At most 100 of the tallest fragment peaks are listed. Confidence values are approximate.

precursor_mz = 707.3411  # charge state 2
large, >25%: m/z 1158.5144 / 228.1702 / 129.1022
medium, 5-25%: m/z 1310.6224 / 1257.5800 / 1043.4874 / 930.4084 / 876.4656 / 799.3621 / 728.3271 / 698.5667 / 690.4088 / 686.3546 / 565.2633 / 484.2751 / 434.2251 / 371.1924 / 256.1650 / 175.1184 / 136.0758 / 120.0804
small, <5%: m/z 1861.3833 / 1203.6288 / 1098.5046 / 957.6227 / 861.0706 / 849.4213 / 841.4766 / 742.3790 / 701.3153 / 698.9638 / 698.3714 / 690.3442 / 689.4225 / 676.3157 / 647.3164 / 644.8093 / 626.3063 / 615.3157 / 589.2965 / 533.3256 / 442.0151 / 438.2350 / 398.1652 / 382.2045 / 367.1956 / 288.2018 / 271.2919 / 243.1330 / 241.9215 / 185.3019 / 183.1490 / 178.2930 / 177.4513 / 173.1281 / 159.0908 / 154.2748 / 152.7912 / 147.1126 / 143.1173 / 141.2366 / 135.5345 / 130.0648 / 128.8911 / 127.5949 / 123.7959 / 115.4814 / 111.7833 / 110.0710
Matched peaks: 129.1022 = a1, 136.0758 = immonium Y, 228.1702 = a2, 256.1650 = b2, 371.1924 = b3, 434.2251 = y4, 484.2751 = b4, 565.2633 = y5, 615.3157 = b5, 686.3546 = b6, 728.3271 = y6, 799.3621 = y7, 849.4213 = b7, 930.4084 = y8, 1043.4874 = y9, 1158.5144 = y10, 1257.5800 = y11
Peptide call: [Carbamidomethyl]-VVDLMAYMASKE (prob. 80%); else something else (prob. 20%)
Neutral mass: 1412.668 Da

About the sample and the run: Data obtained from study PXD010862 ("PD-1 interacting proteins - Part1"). The sample derives from Mus musculus. Experimental condition: material: CD4+ effector T cells; extract: Strep-Tactin affinity purification of PD-1 complexes. The proteins had been digested by trypsin. Measurements were performed with Orbitrap Fusion Lumos as the instrument. Multiply charged fragments may be listed at their singly charged m/z, since the data were charge-deconvoluted.